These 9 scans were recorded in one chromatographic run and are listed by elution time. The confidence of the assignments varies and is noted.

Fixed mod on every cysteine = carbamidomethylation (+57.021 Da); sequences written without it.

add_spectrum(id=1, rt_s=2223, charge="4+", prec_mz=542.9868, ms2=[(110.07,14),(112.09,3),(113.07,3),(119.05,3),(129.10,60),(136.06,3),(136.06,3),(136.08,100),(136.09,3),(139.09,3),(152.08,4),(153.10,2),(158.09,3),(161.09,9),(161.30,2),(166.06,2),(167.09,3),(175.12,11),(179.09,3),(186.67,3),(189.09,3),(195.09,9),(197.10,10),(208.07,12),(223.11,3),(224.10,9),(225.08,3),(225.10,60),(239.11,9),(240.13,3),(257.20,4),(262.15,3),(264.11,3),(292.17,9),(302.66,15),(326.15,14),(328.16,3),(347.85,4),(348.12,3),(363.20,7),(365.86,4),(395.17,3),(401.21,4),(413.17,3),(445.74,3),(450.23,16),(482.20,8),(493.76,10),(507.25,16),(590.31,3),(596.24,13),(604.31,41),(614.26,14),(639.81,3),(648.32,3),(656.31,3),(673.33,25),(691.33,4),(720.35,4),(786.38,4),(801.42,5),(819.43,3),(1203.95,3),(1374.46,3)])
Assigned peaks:
  175.12 y1
  262.15 y2
  363.20 y3
  450.23 y4
  507.25 y5
  604.31 y6
  302.66 y6²⁺
  691.33 y7
  819.43 y8
  225.10 b2
  326.15 b3
  413.17 b4
  614.26 b6
  158.09 y1-NH3
  673.33 y7-H2O
  801.42 y8-H2O
  401.21 y8-H2O²⁺
  590.31 y11-H3PO4²⁺
  786.38 y14-H3PO4²⁺
  395.17 b4-H2O
  482.20 b5-H2O
  596.24 b6-H2O
  197.10 a2
  161.09 internal TS-CO
  189.09 internal TS
  239.11 internal HT
  257.20 internal KK
  292.17 internal YK
  110.07 immonium H
  112.09 immonium R-NH3
  136.08 immonium Y
Possible peptides: {"SHTSSNYDS(+79.97)YKKSPGSTSR": "50%", "SHTSSNYDSYKKS(+79.97)PGSTSR": "45%"}

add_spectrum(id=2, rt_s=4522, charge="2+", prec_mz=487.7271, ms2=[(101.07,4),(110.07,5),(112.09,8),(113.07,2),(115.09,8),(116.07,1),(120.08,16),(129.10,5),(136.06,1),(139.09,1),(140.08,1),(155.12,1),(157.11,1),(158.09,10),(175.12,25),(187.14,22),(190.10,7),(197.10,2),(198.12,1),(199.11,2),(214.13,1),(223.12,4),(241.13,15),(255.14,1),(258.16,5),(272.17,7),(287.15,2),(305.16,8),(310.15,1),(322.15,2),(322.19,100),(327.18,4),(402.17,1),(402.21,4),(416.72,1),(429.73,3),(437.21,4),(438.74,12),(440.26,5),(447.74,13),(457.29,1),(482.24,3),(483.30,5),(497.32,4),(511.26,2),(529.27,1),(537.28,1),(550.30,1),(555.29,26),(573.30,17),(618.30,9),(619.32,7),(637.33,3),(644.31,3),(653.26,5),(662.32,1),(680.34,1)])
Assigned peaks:
  175.12 y1
  322.19 y2
  437.21 y3
  550.30 y4
  258.16 b2
  653.26 b5
  157.11 y1-H2O
  158.09 y1-NH3
  305.16 y2-NH3
  619.32 y5-H3PO4
  241.13 b2-NH3
  327.18 b3-H3PO4
  440.26 b4-H3PO4
  555.29 b5-H3PO4
  438.74 parent-H3PO4²⁺
  112.09 immonium R-NH3
  120.08 immonium F
Possible peptides: {"TRS(+79.97)LDFR": "98%"}
Elemental formula: C38H64N13O15P
Monoisotopic mass: 973.4382 Da
Precursor mass error: +1.4 ppm
Bond coverage: 5 of 6
Stretches of unproven order: T1-R2

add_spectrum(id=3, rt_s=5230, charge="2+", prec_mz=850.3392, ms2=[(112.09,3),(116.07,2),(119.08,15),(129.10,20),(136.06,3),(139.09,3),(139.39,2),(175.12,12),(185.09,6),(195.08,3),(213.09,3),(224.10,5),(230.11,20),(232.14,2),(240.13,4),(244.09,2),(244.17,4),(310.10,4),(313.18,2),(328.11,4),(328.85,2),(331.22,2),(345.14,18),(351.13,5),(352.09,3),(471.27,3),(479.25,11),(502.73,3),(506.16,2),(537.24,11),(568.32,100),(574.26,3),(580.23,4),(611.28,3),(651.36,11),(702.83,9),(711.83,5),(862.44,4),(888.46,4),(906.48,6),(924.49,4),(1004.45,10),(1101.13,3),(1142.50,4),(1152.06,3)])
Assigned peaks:
  175.12 y1
  471.27 y4
  568.32 y5
  1004.45 y9
  502.73 y9²⁺
  230.11 b2
  345.14 b3
  651.36 y6-H3PO4
  906.48 y9-H3PO4
  537.24 y10-H3PO4²⁺
  213.09 b2-NH3
  328.11 b3-NH3
  185.09 internal PS
  244.09 internal QD
  506.16 internal PSS(+79.97)PG
  112.09 immonium R-NH3
Possible peptides: {"TQDPSS(+79.97)PGTT(+79.97)PPQAR": "95%"}
Elemental formula: C63H104N20O31P2
Monoisotopic mass: 1698.6652 Da
Precursor mass error: -0.8 ppm
Bond coverage: 6 of 14
Stretches of unproven order: T1-Q2, P4-S6, P7-T10, P12-A14

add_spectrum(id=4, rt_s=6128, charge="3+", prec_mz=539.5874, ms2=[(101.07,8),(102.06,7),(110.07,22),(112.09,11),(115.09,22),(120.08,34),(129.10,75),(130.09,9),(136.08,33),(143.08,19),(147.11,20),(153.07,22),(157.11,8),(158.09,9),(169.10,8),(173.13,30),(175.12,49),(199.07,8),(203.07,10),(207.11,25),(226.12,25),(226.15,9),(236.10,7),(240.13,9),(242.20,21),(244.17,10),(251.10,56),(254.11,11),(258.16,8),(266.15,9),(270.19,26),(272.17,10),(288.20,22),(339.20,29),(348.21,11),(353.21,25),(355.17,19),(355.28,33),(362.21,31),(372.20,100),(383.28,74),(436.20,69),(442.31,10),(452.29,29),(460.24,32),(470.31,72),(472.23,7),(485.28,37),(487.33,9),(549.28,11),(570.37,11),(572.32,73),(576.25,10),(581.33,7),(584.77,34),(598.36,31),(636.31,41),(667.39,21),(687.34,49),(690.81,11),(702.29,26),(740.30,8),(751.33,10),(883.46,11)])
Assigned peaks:
  175.12 y1
  436.20 y3
  549.28 y4
  636.31 y5
  751.33 y6
  270.19 b2
  383.28 b3
  470.31 b4
  598.36 b5
  157.11 y1-H2O
  158.09 y1-NH3
  258.16 y2-CH4SO
  153.07 y2-NH3²⁺
  372.20 y3-CH4SO
  485.28 y4-CH4SO
  572.32 y5-CH4SO
  687.34 y6-CH4SO
  452.29 b4-H2O
  581.33 b5-NH3
  667.39 b6-H3PO4
  883.46 b8-H3PO4
  242.20 a2
  355.28 a3
  442.31 a4
  570.37 a5
  101.07 immonium Q
  112.09 immonium R-NH3
Possible peptides: {"RILSQS(+79.97)TDSLNM(+15.99)R": "60%", "RILSQST(+79.97)DSLNM(+15.99)R": "35%"}

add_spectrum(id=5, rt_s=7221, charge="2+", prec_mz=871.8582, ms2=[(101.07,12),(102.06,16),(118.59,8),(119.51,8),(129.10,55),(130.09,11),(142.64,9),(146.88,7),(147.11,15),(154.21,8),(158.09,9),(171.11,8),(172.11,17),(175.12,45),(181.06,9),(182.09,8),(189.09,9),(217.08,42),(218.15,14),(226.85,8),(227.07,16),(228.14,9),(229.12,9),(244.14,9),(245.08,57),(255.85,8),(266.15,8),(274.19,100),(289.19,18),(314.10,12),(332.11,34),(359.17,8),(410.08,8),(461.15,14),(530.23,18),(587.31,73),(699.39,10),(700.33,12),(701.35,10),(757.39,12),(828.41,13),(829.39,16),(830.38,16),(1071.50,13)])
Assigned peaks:
  175.12 y1
  274.19 y2
  587.31 y5
  217.08 b2
  332.11 b3
  461.15 b4
  158.09 y1-NH3
  757.39 y7-H3PO4
  828.41 y8-H3PO4
  1071.50 y10-H3PO4
  314.10 b3-H2O
  189.09 a2
  227.07 internal ED-H2O
  229.12 internal LD
  245.08 internal ED
  101.07 immonium Q
  102.06 immonium E
Possible peptides: {"SEDELDQAST(+79.97)PTDVR": "55%", "SEDELDQAS(+79.97)TPTDVR": "45%"}

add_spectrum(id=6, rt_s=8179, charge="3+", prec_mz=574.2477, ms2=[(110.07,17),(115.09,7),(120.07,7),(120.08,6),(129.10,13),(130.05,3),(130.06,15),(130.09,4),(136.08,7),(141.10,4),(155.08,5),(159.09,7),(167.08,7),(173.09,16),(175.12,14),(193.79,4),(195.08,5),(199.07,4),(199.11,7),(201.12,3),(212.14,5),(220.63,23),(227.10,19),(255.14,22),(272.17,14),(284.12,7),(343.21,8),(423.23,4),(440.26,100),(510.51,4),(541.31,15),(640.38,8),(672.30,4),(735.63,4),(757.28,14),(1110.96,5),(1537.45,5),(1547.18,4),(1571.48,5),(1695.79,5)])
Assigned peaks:
  175.12 y1
  272.17 y2
  343.21 y3
  440.26 y4
  220.63 y4²⁺
  541.31 y5
  640.38 y6
  255.14 y2-NH3
  423.23 y4-NH3
  757.28 b8-H3PO4
  155.08 internal GP
  199.11 internal TP
  201.12 internal VT
  227.10 internal PE
  284.12 internal GPE
Possible peptides: {"GSES(+79.97)PEMGPEVTPAPR": "85%", "GS(+79.97)ESPEMGPEVTPAPR": "5%"}
Elemental formula: C68H110N19O29PS
Monoisotopic mass: 1719.7175 Da
Precursor mass error: +2.2 ppm
Bond coverage: 6 of 15
Stretches of unproven order: G1-E10

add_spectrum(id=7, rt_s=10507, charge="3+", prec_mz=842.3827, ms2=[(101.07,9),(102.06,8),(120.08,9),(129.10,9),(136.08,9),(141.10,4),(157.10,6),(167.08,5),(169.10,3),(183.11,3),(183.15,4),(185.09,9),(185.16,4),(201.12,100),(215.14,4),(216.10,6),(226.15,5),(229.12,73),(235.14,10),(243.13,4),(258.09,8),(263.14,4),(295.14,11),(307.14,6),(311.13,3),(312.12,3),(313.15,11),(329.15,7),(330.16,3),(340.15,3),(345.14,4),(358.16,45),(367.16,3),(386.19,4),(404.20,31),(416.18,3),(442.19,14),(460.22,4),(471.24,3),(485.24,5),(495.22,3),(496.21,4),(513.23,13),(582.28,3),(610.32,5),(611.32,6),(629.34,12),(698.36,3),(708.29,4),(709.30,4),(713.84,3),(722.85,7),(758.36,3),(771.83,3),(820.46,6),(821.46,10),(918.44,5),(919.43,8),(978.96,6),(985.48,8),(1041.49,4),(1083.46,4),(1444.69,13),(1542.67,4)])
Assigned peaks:
  307.14 y2
  404.20 y3
  629.34 y5
  1083.46 y9
  1542.67 y13
  771.83 y13²⁺
  229.12 b2
  358.16 b3
  471.24 b4
  129.10 y1-H2O
  386.19 y3-H2O
  698.36 y6-H3PO4
  985.48 y9-H3PO4
  1444.69 y13-H3PO4
  722.85 y13-H3PO4²⁺
  758.36 y14-H3PO4²⁺
  978.96 y18-H3PO4²⁺
  340.15 b3-H2O
  201.12 a2
  330.16 a3
  141.10 internal AP-CO
  157.10 internal PS-CO
  167.08 internal PS-H2O
  169.10 internal AP
  185.09 internal PS
  215.14 internal LE-CO
  216.10 internal SQ
  226.15 internal PK
  243.13 internal LE
  295.14 internal PSQ-H2O
  311.13 internal QEA-H2O
  313.15 internal PSQ
  329.15 internal QEA
  345.14 internal SQE
  416.18 internal SQEA
  442.19 internal PSQE
  460.22 internal PSFQ
  513.23 internal PSQEA
  101.07 immonium Q
  102.06 immonium E
  120.08 immonium F
Possible peptides: {"DLELPSQEAPSFQGTES(+79.97)PKPCK": "85%", "DLELPSQEAPSFQGT(+79.97)ESPKPCK": "5%"}
Elemental formula: C105H166N27O41PS
Monoisotopic mass: 2524.1193 Da
Precursor mass error: +2.8 ppm
Bond coverage: 8 of 21
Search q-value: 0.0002
Stretches of unproven order: D1-L2, P5-A9, P10-Q13, G14-S17, P18-K19, C21-K22

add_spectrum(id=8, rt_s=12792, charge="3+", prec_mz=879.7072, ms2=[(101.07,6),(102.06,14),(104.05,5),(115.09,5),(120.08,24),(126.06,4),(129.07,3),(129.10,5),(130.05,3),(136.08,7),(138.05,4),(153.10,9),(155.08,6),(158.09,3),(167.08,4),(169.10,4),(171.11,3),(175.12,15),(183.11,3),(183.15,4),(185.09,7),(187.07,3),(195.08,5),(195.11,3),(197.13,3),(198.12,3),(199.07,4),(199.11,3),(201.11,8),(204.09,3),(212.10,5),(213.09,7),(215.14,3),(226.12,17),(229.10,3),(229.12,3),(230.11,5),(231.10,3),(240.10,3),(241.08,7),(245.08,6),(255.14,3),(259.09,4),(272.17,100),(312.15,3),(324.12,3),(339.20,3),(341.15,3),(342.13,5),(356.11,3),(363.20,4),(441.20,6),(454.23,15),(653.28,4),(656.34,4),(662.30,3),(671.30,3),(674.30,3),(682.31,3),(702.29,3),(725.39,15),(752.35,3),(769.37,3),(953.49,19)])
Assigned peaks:
  175.12 y1
  272.17 y2
  725.39 y6
  363.20 y6²⁺
  953.49 y8
  230.11 b2
  158.09 y1-NH3
  255.14 y2-NH3
  212.10 b2-H2O
  213.09 b2-NH3
  341.15 b3-H2O
  342.13 b3-NH3
  441.20 b4-NH3
  769.37 b7-H2O
  101.07 a1
  198.12 internal PQ-CO
  201.11 internal PM-CO
  226.12 internal PQ
  229.10 internal PM
  229.12 internal EV
  231.10 internal TE
  339.20 internal PQL
  454.23 internal PQLD
  102.06 immonium E
  104.05 immonium M
  120.08 immonium F
Possible peptides: {"QTEVETVMS(+79.97)EVS(+79.97)GFPMPQLDPR": "30%", "QTEVET(+79.97)VMSEVS(+79.97)GFPMPQLDPR": "20%", "QTEVET(+79.97)VMS(+79.97)EVSGFPMPQLDPR": "5%"}

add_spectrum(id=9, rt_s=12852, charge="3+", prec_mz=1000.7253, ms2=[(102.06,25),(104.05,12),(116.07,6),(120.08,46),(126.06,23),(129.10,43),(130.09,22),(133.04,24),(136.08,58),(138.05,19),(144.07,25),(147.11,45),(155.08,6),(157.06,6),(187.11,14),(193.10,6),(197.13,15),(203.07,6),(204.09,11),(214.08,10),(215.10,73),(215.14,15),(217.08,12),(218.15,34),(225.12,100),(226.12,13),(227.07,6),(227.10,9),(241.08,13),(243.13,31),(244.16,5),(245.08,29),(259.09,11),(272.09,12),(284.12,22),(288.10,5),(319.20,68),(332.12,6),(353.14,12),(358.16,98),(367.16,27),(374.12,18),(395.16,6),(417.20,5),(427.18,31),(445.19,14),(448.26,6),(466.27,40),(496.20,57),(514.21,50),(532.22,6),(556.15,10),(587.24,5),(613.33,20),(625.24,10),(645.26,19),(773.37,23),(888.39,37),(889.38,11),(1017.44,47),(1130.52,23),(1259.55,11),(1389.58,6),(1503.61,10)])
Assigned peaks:
  147.11 y1
  218.15 y2
  319.20 y3
  466.27 y4
  613.33 y5
  773.37 y6
  888.39 y7
  1017.44 y8
  1130.52 y9
  1259.55 y10
  144.07 b1
  243.13 b2
  358.16 b3
  445.19 b4
  532.22 b5
  129.10 y1-H2O
  130.09 y1-NH3
  448.26 y4-H2O
  225.12 b2-H2O
  427.18 b4-H2O
  514.21 b5-H2O
  645.26 b6-H2O
  116.07 a1
  215.14 a2
  417.20 a4
  187.11 internal VD-CO
  203.07 internal DS
  215.10 internal VD
  217.08 internal DE-CO
  227.07 internal DE-H2O
  241.08 internal EE-H2O
  245.08 internal DE
  259.09 internal EE
  374.12 internal DEE
  395.16 internal SSGY
  556.15 internal CS(+79.97)LD
  102.06 immonium E
  104.05 immonium M
  120.08 immonium F
  133.04 immonium C(cam)
  136.08 immonium Y
Possible peptides: {"(+42.01)-TVDSSMSSGYCS(+79.97)LDEELEDCFFTAK": "50%", "(+42.01)-TVDSSMSS(+79.97)GYCSLDEELEDCFFTAK": "30%", "(+42.01)-TVDSSMS(+79.97)SGYCSLDEELEDCFFTAK": "10%"}

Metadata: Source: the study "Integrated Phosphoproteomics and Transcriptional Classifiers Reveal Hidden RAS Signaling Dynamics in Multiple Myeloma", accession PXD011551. organism=Homo sapiens. Phosphoproteomics of human multiple myeloma cell lines to study RAS-related signaling. Here two lines, MM.1S and AMO-1, are profiled in three biological replicates each, label-free. Conditions of this sample: health: multiple myeloma; strain: MM.1S; extract: phosphopeptide enrichment (Fe3+-IMAC). Digestion protease: trypsin. The measurements used Q Exactive Plus as the mass spectrometer and HCD for fragmentation.